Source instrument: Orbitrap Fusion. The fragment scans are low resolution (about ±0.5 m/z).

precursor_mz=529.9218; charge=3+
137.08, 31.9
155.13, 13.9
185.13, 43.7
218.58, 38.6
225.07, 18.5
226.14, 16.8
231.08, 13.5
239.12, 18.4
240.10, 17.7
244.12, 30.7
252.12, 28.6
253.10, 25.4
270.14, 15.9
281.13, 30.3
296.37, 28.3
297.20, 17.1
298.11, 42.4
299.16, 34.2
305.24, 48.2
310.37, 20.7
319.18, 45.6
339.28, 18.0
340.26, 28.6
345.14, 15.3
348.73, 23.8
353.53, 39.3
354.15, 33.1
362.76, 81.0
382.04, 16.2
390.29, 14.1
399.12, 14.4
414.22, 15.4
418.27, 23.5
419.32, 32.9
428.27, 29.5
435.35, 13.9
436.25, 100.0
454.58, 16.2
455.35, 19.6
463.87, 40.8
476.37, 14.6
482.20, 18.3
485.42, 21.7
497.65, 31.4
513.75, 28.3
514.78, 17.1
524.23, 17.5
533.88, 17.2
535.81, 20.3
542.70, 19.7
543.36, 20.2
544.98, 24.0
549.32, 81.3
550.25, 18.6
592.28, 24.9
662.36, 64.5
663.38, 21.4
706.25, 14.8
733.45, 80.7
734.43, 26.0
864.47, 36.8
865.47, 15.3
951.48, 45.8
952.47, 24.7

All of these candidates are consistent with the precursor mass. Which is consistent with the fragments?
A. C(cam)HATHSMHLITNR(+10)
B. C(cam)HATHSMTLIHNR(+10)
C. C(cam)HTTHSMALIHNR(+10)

C, sequence C(cam)HTTHSMALIHNR(+10). The b and y ion matches total 5 for A, 9 for B and 17 for C.

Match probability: 99%
Explained peaks: 185.13: y1+, 299.16: y2+, 436.25: y3+, 218.58: y3++, 549.32: y4+, 662.36: y5+, 733.45: y6+, 864.47: y7+, 951.48: y8+, 476.37: y8++, 544.98: y9++, 298.11: b2+, 399.12: b3+, 319.18: b5++, 362.76: b6++, 428.27: b7++, 463.87: b8++, 281.13: y2-H2O+, 482.20: b4-H2O+, 706.25: b6-H2O+, 270.14: a2+, 524.23: precursor-H2O+++, 550.25: y4+ isotope, 663.38: y5+ isotope, 734.43: y6+ isotope, 865.47: y7+ isotope, 952.47: y8+ isotope